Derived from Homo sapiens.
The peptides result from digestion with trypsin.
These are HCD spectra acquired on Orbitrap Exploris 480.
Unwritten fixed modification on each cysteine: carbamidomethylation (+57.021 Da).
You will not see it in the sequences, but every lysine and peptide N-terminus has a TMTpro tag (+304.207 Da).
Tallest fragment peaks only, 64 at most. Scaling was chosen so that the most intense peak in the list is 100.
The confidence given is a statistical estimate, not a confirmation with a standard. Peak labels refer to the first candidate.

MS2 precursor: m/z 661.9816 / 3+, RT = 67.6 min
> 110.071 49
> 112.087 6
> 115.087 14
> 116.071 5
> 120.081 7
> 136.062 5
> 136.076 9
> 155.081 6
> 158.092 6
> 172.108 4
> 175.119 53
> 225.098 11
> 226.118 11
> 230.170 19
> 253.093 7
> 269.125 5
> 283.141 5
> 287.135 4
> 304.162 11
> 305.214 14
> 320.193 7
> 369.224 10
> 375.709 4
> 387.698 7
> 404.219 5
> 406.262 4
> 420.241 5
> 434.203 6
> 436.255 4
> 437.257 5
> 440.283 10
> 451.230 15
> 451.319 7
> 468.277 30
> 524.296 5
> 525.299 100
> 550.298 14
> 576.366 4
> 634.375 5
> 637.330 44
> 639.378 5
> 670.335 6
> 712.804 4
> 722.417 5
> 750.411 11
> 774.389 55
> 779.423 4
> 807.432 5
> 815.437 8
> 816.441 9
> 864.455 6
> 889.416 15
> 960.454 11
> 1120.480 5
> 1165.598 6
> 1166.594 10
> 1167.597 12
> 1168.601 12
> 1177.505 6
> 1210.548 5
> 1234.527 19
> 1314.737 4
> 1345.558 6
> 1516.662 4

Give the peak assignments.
[(110.071, "Imm-H"), (112.087, "Imm-R-NH3"), (120.081, "Imm-F"), (136.076, "Imm-Y"), (155.081, "internal GP"), (158.092, "y1-NH3"), (175.119, "y1"), (225.098, "internal HS"), (226.118, "y3^2+"), (253.093, "internal DH"), (283.141, "internal GPQ"), (287.135, "y2-NH3"), (304.162, "y2"), (305.214, "intact tag"), (387.698, "y6^2+"), (434.203, "y3-NH3"), (440.283, "a1"), (451.230, "y3"), (468.277, "b1"), (525.299, "b2"), (550.298, "y4"), (637.330, "y5"), (722.417, "a4"), (750.411, "b4"), (774.389, "y6"), (807.432, "b5"), (864.455, "b6"), (889.416, "y7"), (960.454, "y8"), (1120.480, "y9"), (1177.505, "y10"), (1210.548, "b9"), (1234.527, "y11"), (1345.558, "y12-NH3"), (1516.662, "y14")]

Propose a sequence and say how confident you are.
YGPQGGCADHSVFER (confident)

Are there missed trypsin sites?
No.

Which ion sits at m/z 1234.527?
m/z 1234.527 is identified as y11, representing the last 11 residues (GGCADHSVFER), charge 1+.